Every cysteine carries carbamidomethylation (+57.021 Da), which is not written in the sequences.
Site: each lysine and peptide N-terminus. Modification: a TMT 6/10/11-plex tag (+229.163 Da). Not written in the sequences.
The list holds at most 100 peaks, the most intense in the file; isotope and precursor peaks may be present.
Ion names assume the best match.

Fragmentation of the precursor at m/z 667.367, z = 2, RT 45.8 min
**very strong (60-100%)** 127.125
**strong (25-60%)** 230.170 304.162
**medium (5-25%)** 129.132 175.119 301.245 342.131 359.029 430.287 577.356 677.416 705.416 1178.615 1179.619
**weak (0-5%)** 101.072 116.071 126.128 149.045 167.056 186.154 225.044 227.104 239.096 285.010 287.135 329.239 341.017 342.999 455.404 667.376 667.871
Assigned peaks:
y1 +R 175.119
y2 +E 304.162
b1 +V 329.239
b2 +T 430.287
b3 +F 577.356
b4 +Q 705.416
y2-NH3 287.135
a1 301.245
a4 677.416
internal-PDE 342.131
immonium Q 101.072
tag ion 230.170
reporter ion 126.128
reporter ion 127.125
reporter ion 129.132
Leading candidate: VTFQLPDER, high, 99%
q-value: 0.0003
Measured neutral mass: 1332.719 Da

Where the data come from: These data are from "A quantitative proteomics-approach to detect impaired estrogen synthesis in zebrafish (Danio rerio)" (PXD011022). organism=Danio rerio. The protease here was trypsin. Spectra from Q Exactive.